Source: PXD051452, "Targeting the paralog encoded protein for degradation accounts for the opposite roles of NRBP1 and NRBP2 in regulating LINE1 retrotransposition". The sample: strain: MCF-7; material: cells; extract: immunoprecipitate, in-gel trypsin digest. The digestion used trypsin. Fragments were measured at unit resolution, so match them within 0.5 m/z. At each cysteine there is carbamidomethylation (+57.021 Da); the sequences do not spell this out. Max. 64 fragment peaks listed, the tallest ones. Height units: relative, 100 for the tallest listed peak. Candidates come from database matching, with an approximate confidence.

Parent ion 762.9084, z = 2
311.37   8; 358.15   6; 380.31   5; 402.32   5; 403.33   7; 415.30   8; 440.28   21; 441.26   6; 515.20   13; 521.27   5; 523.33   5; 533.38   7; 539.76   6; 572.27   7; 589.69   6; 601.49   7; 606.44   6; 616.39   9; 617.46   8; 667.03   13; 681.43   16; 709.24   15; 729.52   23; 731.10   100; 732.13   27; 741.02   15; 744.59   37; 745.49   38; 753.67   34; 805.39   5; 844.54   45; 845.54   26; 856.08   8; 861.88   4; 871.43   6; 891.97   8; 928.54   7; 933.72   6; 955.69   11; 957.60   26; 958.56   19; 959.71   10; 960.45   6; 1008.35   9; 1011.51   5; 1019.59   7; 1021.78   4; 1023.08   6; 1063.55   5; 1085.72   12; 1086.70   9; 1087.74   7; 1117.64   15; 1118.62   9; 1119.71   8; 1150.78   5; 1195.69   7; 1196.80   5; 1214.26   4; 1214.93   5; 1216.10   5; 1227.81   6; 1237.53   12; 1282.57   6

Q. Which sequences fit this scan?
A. M(ox)YEKIDLTLLNR
ID confidence: firm, 99%

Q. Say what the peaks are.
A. 844.54 (y7); 753.67 (precursor-H2O²⁺); 957.60 (y8); 845.54 (y7+i); 729.52 (y6); 440.28 (b3); 958.56 (y8+i); 681.43 (b5); 1085.72 (y9); 616.39 (y5); 1086.70 (y9+i); 441.26 (b3+i); 402.32 (y3)